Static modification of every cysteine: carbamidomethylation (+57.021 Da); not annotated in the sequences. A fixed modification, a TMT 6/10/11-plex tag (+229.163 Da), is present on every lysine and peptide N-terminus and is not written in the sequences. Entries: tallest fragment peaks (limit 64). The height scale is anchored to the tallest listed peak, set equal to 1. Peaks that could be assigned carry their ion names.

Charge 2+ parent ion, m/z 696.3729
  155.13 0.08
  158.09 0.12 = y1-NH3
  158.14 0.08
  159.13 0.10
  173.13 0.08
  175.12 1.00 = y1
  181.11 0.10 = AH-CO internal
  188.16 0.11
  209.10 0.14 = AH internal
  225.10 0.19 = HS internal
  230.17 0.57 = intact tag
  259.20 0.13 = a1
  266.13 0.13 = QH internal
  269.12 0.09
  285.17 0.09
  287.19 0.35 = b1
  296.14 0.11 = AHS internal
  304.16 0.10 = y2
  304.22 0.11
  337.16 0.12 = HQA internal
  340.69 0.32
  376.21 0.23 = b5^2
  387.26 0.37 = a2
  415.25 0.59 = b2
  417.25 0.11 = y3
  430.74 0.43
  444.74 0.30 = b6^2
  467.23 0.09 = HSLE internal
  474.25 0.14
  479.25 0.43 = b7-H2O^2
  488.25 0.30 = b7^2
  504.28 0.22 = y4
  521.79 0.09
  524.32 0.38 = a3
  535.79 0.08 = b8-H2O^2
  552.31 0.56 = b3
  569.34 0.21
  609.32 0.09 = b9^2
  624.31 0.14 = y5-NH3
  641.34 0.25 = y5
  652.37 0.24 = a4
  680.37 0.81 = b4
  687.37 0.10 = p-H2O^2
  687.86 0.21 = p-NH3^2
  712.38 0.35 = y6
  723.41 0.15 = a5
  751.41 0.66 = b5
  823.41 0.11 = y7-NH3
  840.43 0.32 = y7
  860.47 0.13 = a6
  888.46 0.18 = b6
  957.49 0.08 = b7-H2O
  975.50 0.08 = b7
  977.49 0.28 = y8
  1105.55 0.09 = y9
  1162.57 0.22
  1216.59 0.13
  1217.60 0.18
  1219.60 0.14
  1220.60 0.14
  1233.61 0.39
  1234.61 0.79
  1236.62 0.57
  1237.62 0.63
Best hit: GQHQAHSLER
Probability: 0.99
Modifications: only the fixed ones | Monoisotopic mass: 1390.7268 Da | Precursor error: +3.2 ppm | Bonds covered: 9 of 9 | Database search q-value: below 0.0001 | Taxon: Mus musculus | Observed mass: 1390.731 Da

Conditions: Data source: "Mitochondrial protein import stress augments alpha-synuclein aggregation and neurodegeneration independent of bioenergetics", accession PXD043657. Taxonomy: Mus musculus. Conditions of this sample: material: spinal cord, Triton X-100 insoluble fraction; extract: 0.5% Triton X-100 insoluble fraction. Digest: trypsin. MS instrument: Orbitrap Fusion Lumos.